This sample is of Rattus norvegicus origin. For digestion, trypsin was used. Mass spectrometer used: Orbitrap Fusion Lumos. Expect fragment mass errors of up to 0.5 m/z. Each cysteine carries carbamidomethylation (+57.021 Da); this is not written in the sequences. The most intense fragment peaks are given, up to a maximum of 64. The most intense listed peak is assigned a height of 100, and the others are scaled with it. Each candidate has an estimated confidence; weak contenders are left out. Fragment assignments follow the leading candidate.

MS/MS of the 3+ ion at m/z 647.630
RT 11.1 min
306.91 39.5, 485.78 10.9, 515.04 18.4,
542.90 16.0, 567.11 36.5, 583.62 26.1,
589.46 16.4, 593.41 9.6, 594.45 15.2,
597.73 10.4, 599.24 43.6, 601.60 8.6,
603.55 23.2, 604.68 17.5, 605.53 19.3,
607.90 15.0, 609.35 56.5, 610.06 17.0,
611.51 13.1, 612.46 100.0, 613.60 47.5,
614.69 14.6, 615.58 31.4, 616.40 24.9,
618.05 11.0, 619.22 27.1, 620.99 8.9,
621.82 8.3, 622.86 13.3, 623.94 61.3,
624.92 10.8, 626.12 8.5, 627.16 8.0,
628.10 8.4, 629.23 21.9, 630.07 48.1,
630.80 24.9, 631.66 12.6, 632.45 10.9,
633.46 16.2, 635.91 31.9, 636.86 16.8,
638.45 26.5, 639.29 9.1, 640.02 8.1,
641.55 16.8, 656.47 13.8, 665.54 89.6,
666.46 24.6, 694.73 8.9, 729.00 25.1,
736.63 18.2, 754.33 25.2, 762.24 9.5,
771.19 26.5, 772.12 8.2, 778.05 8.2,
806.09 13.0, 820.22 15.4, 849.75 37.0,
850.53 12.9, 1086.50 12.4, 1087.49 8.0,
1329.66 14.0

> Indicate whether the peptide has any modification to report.
No, there is none to report.

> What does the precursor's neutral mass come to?
With 1.00728 as the proton mass, (m/z − 1.00728) × 3 = 1939.868 Da.

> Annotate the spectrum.
  612.46 y5
  306.91 y5++
  583.62 y9++
  806.09 y13++
  849.75 y14++ +S
  609.35 y15+++ +Q
  607.90 b10++
  1329.66 b11 +D
  665.54 b11++
  820.22 b14++ +PPD
  656.47 b11-H2O++
  515.04 y8++ or b9++
  762.24 b13++ or y12++
  613.60 y5 iso1

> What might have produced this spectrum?
DQSSTEKHDWDPPDRK (99%)

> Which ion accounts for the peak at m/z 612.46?
The identity of the m/z 612.46 peak is y5: the last 5 residues (PPDRK), charge 1+.

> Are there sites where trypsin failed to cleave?
2 left uncut: after K7 and R15.

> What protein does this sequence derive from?
Sorbin and SH3 domain-containing protein 2 (Sorbs2, O35413), residues 279 to 294.

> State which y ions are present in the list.
y5, y9, y13, y14 and y15.